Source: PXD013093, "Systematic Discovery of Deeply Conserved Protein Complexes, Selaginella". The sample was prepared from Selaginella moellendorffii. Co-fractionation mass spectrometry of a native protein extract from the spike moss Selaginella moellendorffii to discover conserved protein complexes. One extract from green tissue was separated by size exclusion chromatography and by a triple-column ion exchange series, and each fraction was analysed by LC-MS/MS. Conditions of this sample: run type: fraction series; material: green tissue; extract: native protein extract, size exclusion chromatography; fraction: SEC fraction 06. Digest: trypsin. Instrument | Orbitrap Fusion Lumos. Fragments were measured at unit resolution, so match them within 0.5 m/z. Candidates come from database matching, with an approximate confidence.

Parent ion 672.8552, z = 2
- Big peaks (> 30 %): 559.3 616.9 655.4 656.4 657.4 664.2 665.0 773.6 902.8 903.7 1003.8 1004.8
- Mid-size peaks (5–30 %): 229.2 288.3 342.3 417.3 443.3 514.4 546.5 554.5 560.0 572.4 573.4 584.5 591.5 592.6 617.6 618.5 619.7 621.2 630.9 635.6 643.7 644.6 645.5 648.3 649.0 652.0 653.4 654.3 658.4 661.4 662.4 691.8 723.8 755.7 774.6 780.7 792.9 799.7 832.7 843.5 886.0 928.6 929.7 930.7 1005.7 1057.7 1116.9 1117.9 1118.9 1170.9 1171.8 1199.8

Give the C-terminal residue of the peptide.
The residue is arginine (R).

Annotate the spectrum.
288.3 is y2, 417.3 is y3, 546.5 is y4, 773.6 is y6, 902.8 is y7, 1003.8 is y8, 1116.9 is y9, 229.2 is b2, 342.3 is b3, 572.4 is b5, 799.7 is b7, 928.6 is b8, 1057.7 is b9, 1170.9 is b10, 554.5 is b5-H2O, 664.2 is prec-H2O 2+, 774.6 is y6 isotope, 1004.8 is y8 isotope, 1117.9 is y9 isotope, 1171.8 is b10 isotope

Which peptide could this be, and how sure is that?
DLLTEVQEELR
Probability: 99%

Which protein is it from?
Uncharacterized protein (SELMODRAFT_422937, D8SK15), residues 314 to 324; the same sequence is also encoded elsewhere (other genes: 1).

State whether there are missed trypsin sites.
It has none.